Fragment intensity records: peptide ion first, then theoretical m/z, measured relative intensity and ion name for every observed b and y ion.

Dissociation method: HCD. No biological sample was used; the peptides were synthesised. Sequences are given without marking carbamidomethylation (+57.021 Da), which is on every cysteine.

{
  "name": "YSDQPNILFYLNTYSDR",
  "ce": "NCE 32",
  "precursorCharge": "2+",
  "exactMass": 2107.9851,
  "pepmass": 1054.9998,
  "msms": [[175.119, 56, "y1"], [251.103, 65, "b2"], [290.146, 8, "y2"], [366.130, 38, "b3"], [377.178, 18, "y3"], [494.188, 32, "b4"], [540.241, 20, "y4"], [641.289, 23, "y5"], [705.284, 8, "b6"], [755.332, 47, "y6"], [818.368, 11, "b7"], [868.416, 52, "y7"], [931.452, 5, "b8"], [1031.479, 80, "y8"], [1178.548, 100, "y9"], [1291.632, 92, "y10"], [1404.716, 15, "y11"], [1518.759, 15, "y12"], [1615.812, 52, "y13"]]
}

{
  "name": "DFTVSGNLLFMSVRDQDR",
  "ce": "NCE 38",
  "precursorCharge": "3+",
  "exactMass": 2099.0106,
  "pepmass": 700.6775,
  "msms": [[175.119, 59, "y1"], [263.103, 38, "b2"], [290.146, 4, "y2"], [364.150, 19, "b3"], [418.204, 38, "y3"], [438.220, 1, "y7^2"], [503.740, 4, "y8^2"], [533.231, 8, "y4"], [577.275, 7, "y9^2"], [633.817, 12, "y10^2"], [690.359, 7, "y11^2"], [747.380, 8, "y12^2"], [775.891, 30, "y13^2"], [819.407, 100, "y14^2"], [868.941, 29, "y15^2"], [919.465, 27, "y16^2"], [1153.542, 1, "y9"]]
}

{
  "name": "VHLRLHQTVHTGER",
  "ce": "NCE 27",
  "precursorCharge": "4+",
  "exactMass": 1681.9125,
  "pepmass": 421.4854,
  "msms": [[175.119, 8, "y1"], [231.619, 6, "y4^2"], [237.135, 31, "b2"], [300.148, 17, "y5^2"], [304.162, 2, "y2"], [329.195, 5, "b8^3"], [349.683, 2, "y6^2"], [350.219, 2, "b3"], [361.183, 24, "y3"], [378.735, 2, "b6^2"], [400.206, 3, "y7^2"], [407.904, 8, "b10^3"], [441.586, 2, "b11^3"], [442.764, 9, "b7^2"], [445.241, 6, "y11^3"], [462.231, 52, "y4"], [464.236, 3, "y8^2"], [482.936, 100, "y12^3"], [493.288, 28, "b8^2"], [528.622, 64, "y13^3"], [532.765, 3, "y9^2"], [542.822, 7, "b9^2"], [599.290, 25, "y5"], [611.352, 2, "b10^2"], [698.358, 5, "y6"], [723.900, 3, "y12^2"], [756.463, 2, "b6"], [799.406, 5, "y7"]]
}

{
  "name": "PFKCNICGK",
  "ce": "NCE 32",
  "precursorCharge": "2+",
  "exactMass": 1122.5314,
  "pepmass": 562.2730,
  "msms": [[147.113, 15, "y1"], [204.134, 32, "y2"], [245.128, 33, "b2"], [364.165, 51, "y3"], [373.223, 9, "b3"], [380.694, 1, "b6^2"], [440.212, 46, "y7^2"], [477.249, 14, "y4"], [513.747, 58, "y8^2"], [533.254, 8, "b4"], [591.292, 23, "y5"], [647.297, 8, "b5"], [751.323, 93, "y6"], [760.381, 12, "b6"], [879.418, 100, "y7"], [920.412, 7, "b7"], [977.433, 4, "b8"], [1026.486, 48, "y8"]]
}

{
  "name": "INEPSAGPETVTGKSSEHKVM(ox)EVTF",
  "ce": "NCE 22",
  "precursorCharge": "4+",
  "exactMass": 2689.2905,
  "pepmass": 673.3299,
  "msms": [[166.086, 11, "y1"], [228.134, 24, "b2"], [267.134, 8, "y2"], [357.177, 29, "b3"], [612.299, 3, "b6"], [669.320, 24, "b7"], [693.674, 8, "y19^3"], [746.363, 8, "y21^3"], [778.714, 100, "y22^3"], [798.390, 3, "y14^2"], [808.729, 3, "b23^3"], [821.728, 18, "y23^3"], [842.411, 3, "b24^3"], [859.743, 8, "y24^3"]]
}

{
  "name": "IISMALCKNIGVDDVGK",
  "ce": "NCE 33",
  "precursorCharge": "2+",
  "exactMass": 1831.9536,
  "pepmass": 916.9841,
  "msms": [[147.113, 12, "y1"], [204.134, 59, "y2"], [227.175, 30, "b2"], [303.203, 39, "y3"], [314.207, 33, "b3"], [418.230, 22, "y4"], [445.248, 5, "b4"], [516.285, 25, "b5"], [533.257, 23, "y5"], [602.803, 6, "y11^2"], [632.325, 7, "y6"], [659.345, 6, "y12^2"], [689.346, 45, "y7"], [694.864, 9, "y13^2"], [760.384, 9, "y14^2"], [765.886, 1, "b14^2"], [789.400, 3, "b7"], [802.430, 16, "y8"], [803.900, 40, "y15^2"], [860.442, 11, "y16^2"], [916.473, 46, "y9"], [917.495, 100, "b8"], [1031.538, 12, "b9"], [1044.568, 21, "y10"], [1144.622, 11, "b10"], [1201.643, 1, "b11"], [1204.599, 30, "y11"], [1300.712, 4, "b12"], [1317.683, 21, "y12"], [1388.720, 14, "y13"], [1415.739, 3, "b13"], [1519.761, 3, "y14"], [1530.766, 6, "b14"], [1606.793, 10, "y15"], [1629.834, 1, "b15"]]
}